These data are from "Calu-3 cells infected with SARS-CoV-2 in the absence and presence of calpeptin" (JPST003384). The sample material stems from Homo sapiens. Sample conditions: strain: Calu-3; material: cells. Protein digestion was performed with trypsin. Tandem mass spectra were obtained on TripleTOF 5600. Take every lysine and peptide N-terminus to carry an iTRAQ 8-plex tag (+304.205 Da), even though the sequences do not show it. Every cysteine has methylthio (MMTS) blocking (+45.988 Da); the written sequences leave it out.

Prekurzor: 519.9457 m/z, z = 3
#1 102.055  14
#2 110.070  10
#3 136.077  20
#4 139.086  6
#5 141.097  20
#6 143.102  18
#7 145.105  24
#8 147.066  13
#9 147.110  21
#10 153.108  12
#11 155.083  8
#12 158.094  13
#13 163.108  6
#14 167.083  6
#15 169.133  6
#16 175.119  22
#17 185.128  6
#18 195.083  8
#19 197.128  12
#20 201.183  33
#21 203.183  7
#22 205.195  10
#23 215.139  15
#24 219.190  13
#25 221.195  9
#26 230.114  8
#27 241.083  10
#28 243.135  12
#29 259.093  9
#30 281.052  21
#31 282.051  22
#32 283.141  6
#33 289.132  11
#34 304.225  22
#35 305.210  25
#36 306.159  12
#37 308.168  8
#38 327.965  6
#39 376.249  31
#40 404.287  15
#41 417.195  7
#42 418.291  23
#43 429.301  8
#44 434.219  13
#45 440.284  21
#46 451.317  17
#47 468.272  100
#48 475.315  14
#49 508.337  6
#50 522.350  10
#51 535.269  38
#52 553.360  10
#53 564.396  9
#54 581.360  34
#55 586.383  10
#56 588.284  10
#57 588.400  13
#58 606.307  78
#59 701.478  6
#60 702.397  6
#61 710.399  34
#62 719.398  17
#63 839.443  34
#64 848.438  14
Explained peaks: {"y1 +R": 175.12, "y2 +M": 306.16, "y3 +Q": 434.22, "y4 +T": 535.27, "y5 +A": 606.31, "y6 +I": 719.40, "y7 +E": 848.44, "b1 +Y": 468.27, "b2 +L": 581.36, "b3 +E": 710.40, "b4 +E": 839.44, "y1-NH3": 158.09, "y2-NH3": 289.13, "y3-NH3": 417.20, "y5-H2O": 588.28, "a1": 440.28, "a2": 553.36, "internal-IA": 185.13, "internal-LE-CO": 215.14, "internal-TQ": 230.11, "internal-EE-H2O": 241.08, "internal-LE": 243.14, "internal-EE": 259.09, "imm E": 102.06, "imm Y": 136.08, "cleaved tag": 305.21}
Likeliest peptide: YLEEIATQMR
ID confidence: 99%
Not ruled out: -
Chemical formula: C61[13C]7H112N17[15N]O21S
Calculated monoisotopic mass: 1556.8175 Da
Explained intensity: 54%
Cleavages seen: 9 of 9
Source protein: ATP-dependent 6-phosphofructokinase, platelet type (PFKP, Q01813)
Location: 487-496
Species: Homo sapiens
Neutral mass: 1556.815 Da
Residues whose order the peaks leave open: none